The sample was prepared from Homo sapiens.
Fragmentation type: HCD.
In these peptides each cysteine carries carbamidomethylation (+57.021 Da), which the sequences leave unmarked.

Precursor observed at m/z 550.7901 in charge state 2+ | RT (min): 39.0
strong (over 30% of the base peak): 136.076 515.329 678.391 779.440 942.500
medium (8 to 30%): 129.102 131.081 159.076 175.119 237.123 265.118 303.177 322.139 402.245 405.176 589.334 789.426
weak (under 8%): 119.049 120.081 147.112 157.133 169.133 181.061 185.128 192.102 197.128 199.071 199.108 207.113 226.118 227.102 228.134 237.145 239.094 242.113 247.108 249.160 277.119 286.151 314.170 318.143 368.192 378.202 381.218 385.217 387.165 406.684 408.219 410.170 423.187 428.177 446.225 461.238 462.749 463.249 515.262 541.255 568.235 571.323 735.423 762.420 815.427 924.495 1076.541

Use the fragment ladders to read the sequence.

The precursor m/z of 550.7901 at charge 2+ translates to a neutral mass of 1099.566 Da.

In the y series, reading runs from the C-terminus and begins at water plus a proton (19.018):
y1 175.119: +156.101 = R
y2 303.177: +128.058 = Q
y3 402.245: +99.068 = V
y4 515.329: +113.084 = L/I
y5 678.391: +163.062 = Y
y6 779.440: +101.049 = T
y7 942.500: +163.060 = Y
From the final y ion to the full peptide (MH+): 158.07 = a gap that may be A + S, or G + T (this step gives no order)

b ladder, starting at 1.007 for a proton, read from the N-terminus:
b2 159.076: +158.069 = a gap that may be A + S, or G + T (this step gives no order)
b3 322.139: +163.063 = Y
b4 423.187: +101.048 = T

The steps fix [158.069]YTYLVQR, where a mass stands for residues that they leave open. Any L could be I.

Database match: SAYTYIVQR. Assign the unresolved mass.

158.069: SA, 158.069 by calculation
Its calculated mass is 1099.566 Da, and the precursor gives 1099.566.

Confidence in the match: 99%
Annotation: y1 175.119; y2 303.177; y3 402.245; y4 515.329; y5 678.391; y6 779.440; y7 942.500; b2 159.076; b3 322.139; b4 423.187; y2-NH3 286.151; y3-NH3 385.217; y6-NH3 762.420; y6-H2O 2+ 381.218; y7-H2O 924.495; y7-H2O 2+ 462.749; b4-H2O 405.176; b5-H2O 568.235; a2 131.081; int VQ 228.134; int YT-CO 237.123; int YT-H2O 247.108; int YT 265.118; int TYI 378.202; int YTY-H2O 410.170; int YTY 428.177; immonium Y 136.076; y7-H2O 2+ isotope 463.249